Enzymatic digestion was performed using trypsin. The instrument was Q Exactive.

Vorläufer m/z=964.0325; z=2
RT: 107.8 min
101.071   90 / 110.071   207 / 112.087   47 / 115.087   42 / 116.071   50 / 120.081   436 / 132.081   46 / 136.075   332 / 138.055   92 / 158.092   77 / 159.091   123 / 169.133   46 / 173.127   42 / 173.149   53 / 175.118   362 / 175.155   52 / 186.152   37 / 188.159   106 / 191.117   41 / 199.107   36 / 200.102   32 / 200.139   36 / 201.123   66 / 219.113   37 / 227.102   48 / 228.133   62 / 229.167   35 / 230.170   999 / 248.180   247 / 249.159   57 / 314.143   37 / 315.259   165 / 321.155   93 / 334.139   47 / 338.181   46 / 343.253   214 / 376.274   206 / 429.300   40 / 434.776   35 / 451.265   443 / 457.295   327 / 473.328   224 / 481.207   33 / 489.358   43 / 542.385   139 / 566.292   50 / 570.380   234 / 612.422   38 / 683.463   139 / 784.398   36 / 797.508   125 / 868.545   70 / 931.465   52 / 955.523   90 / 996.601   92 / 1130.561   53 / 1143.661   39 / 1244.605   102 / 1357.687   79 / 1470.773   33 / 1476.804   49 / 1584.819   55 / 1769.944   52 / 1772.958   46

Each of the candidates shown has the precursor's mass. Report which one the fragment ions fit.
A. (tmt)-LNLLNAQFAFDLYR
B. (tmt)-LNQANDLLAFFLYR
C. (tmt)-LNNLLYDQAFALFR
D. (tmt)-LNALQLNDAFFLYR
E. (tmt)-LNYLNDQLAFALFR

The answer is A, (tmt)-LNLLNAQFAFDLYR.

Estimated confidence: high
Peak labels: 175.118: y1, 338.181: y2, 451.265: y3, 566.292: y4, 784.398: y6, 931.465: y7, 1130.561: y9, 1244.605: y10, 1357.687: y11, 1470.773: y12, 1584.819: y13, 343.253: b1, 457.295: b2, 570.380: b3, 683.463: b4, 797.508: b5, 868.545: b6, 996.601: b7, 1143.661: b8, 1476.804: b11, 158.092: y1-NH3, 321.155: y2-NH3, 315.259: a1, 429.300: a2, 542.385: a3, 955.523: parent-NH3++, 191.117: internal FA-CO, 200.102: internal AQ, 200.139: internal NL-CO, 219.113: internal FA, 228.133: internal NL, 314.143: internal NAQ, 334.139: internal AFD, 481.207: internal FAFD, 101.071: immonium Q, 112.087: immonium R-NH3, 120.081: immonium F, 136.075: immonium Y, 230.170: cleaved tag